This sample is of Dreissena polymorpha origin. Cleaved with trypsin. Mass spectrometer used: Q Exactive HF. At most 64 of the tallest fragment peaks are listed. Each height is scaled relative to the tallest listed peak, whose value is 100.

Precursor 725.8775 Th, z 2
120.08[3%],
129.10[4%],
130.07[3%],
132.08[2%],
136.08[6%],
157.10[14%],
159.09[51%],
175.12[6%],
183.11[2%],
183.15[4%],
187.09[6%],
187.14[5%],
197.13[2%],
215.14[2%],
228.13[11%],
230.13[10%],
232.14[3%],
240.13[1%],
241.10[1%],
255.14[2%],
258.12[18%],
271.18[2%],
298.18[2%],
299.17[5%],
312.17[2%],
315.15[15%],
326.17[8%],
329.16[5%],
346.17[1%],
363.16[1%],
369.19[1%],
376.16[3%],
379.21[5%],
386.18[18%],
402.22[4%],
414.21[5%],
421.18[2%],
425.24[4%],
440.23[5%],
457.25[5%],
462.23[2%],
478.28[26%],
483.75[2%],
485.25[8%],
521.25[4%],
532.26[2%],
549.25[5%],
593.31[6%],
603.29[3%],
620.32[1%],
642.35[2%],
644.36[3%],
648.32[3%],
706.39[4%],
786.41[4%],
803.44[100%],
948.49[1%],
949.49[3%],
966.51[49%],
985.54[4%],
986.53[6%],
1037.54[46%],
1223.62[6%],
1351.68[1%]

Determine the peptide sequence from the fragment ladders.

The 2+ precursor at m/z 725.8775 corresponds to a neutral mass of 1449.740 Da.

y series from the C-terminal end, starting value H2O + H+ (19.018):
y1 175.12: +156.10 = R
y2 232.14: +57.02 = G
y3 379.21: +147.07 = F
y4 478.28: +99.07 = V
y5 593.31: +115.03 = D
y6 706.39: +113.08 = L/I
y7 803.44: +97.05 = P
y8 966.51: +163.07 = Y
y9 1037.54: +71.03 = A
y10 1223.62: +186.08 = W
y ion 1351.68: +128.06 = a gap that may be Q, or A + G (this step gives no order)
Last y -> MH+ (whole peptide): 99.07 = V

In the b series, reading runs from the N-terminus and begins at a proton (1.007):
b ion 157.10: +156.09 = a gap that may be R, or G + V (this step gives no order)
b ion 228.13: +71.03 = A
b ion 414.21: +186.08 = W
b ion 485.25: +71.04 = A
b ion 648.32: +163.07 = Y

Joining the ladders at b 157.10 and y 1351.68: 57.02 = G

Spectrum assigned to VGAWAYPIDVFGR (calc. 1449.740 Da). These steps cannot tell L from I.

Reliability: 99%
Peak assignments: 803.44 (y7) | 159.09 (immonium W) | 966.51 (y8) | 1037.54 (y9) | 478.28 (y4) | 258.12 (int(AW)) | 315.15 (int(GAW)) | 157.10 (b2) | 228.13 (b3) | 230.13 (int(AW-28)) | 326.17 (int(PID)) | 485.25 (b5) | 1223.62 (y10) | 593.31 (y5) | 175.12 (y1) | 136.08 (immonium Y) | 379.21 (y3) | 457.25 (a5) | 329.16 (int(AWA)) | 414.21 (b4) | 786.41 (y7-17) | 402.22 (y7^2+) | 129.10 (a2) | 425.24 (int(PIDV)) | 706.39 (y6) | 648.32 (b6) | 120.08 (immonium F) | 949.49 (y8-17) | 232.14 (y2) | 483.75 (y8^2+) | 421.18 (int(WAY)) | 620.32 (a6) | 948.49 (y8-18) | 1351.68 (y12)